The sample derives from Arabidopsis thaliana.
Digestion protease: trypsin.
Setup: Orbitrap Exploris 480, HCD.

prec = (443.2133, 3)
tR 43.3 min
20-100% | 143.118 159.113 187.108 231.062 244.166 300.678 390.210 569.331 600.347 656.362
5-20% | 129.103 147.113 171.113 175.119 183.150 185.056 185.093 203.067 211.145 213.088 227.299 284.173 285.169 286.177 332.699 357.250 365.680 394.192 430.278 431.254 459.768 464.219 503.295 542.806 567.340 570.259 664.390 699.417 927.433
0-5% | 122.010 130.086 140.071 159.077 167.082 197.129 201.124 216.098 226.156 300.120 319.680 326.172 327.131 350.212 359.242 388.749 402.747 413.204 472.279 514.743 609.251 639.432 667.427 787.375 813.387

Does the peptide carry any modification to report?
Yes, the following: methylthio (MMTS) blocking on C7.

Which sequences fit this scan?
AVETGGC[+45.9877]PHAAIR, 99%

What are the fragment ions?
| m/z | ion |
|---|---|
| 143.118 | a2 |
| 171.113 | b2 |
| 175.119 | y1 |
| 284.173 | y5 2+ |
| 332.699 | y6 2+ |
| 359.242 | y3 |
| 430.278 | y4 |
| 464.219 | y9 2+ |
| 514.743 | y10 2+ |
| 567.340 | y5 |
| 570.259 | y11-H2O 2+ |
| 664.390 | y6 |
| 813.387 | y7 |
| 927.433 | y9 |

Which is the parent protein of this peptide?
Urease accessory protein G (UREG, O64700), residues 132 to 144 (shared; other genes: 2).

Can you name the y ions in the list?
y1, y3, y4, y5, y6, y7, y9 and y10.